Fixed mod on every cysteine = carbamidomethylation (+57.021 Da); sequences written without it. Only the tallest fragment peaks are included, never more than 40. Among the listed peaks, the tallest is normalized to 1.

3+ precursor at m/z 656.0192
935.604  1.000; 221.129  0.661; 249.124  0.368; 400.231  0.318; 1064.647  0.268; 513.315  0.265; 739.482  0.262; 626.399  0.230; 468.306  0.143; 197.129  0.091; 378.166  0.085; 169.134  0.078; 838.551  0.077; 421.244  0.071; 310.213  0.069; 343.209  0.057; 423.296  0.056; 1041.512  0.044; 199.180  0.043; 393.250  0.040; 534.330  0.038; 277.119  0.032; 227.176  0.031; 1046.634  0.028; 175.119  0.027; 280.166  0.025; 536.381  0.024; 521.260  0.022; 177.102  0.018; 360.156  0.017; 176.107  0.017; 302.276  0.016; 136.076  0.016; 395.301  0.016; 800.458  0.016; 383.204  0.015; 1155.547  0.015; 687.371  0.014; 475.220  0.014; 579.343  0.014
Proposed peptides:
* LLLDIGSVNPGAFDEIHR	0.60
* anything else	0.40
Peak annotations:
175.119  y1
199.180  a2
227.176  b2
521.260  y9++
1041.512  y9
1155.547  y10
Likely also present: TFEPVLLLGPAR/2 at m/z 656.89, with b2 249.124, y3 343.209, b3 378.166, y4 400.231, b4 475.220, y5 513.315, y6 626.399, b6 687.371, y7 739.482, b7 800.458, y8 838.551, y9 935.604, y10 1064.647

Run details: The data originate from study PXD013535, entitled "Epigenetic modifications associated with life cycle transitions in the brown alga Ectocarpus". The sample derives from Ectocarpus siliculosus. Recorded for this sample: strain: Ec32; material: histones from isolated nuclei; extract: acid-extracted histones, SDS-PAGE gel band, protease digest. Peptides were generated by digestion with trypsin. Note that the data were acquired on Q Exactive HF-X with HCD fragmentation.